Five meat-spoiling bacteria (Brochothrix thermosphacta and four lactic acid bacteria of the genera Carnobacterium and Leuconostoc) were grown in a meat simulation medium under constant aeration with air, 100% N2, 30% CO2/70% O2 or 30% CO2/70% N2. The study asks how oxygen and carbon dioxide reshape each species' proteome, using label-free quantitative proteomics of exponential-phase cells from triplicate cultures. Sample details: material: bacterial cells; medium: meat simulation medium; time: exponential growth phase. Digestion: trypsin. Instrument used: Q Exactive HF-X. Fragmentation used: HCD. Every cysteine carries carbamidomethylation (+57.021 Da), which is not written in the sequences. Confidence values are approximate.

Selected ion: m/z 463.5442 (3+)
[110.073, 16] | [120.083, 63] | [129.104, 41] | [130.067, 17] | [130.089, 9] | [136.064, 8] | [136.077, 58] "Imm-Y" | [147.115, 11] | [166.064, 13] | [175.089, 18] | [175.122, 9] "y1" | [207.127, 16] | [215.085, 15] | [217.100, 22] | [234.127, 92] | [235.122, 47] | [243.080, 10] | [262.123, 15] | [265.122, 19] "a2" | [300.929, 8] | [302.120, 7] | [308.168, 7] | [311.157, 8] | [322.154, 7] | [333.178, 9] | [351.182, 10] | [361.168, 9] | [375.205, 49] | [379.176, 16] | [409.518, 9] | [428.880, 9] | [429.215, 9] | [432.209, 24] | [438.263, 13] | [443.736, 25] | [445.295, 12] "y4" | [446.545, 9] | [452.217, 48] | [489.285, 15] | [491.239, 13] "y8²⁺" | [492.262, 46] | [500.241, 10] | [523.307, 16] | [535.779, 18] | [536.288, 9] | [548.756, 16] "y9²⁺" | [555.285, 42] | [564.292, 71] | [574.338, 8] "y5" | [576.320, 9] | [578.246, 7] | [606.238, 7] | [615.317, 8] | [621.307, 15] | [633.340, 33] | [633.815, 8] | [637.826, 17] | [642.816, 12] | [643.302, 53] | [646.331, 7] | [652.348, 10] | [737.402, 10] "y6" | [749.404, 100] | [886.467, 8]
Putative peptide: YEN(+0.98)DEYEAAKR
Chance of being right: 80%
Observed mass: 1387.611 Da